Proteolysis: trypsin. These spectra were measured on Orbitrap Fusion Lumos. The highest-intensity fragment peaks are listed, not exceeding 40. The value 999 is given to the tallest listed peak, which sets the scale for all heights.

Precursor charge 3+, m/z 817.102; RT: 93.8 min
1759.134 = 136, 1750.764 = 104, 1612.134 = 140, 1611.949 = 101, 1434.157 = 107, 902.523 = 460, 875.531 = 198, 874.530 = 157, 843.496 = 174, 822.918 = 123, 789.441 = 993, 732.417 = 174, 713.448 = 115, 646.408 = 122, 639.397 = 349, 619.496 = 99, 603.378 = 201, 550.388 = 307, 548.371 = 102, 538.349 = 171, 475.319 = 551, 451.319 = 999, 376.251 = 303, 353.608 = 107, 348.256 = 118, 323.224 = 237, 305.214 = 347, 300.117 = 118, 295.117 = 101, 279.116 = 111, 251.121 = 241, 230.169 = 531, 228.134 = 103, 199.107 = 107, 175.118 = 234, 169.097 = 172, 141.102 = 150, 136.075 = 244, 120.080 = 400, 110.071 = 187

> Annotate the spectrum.
451.319 y1, 550.388 y2, 713.448 y3, 376.251 b1, 475.319 b2, 603.378 b3, 732.417 b4, 789.441 b5, 902.523 b6, 348.256 a1, 874.530 a6, 141.102 int PA-CO, 169.097 int PA, 228.134 int VQ, 120.080 imm. F, 136.075 imm. Y, 305.214 cleaved tag

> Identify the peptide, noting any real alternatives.
[+304.2071]-AVQEGIPAFTC[+57.0215]EEYVK[+304.2071]
Probability correct: 0.99

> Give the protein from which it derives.
Exosome complex exonuclease RRP44 (Dis3, Q9CSH3), residues 184 to 199.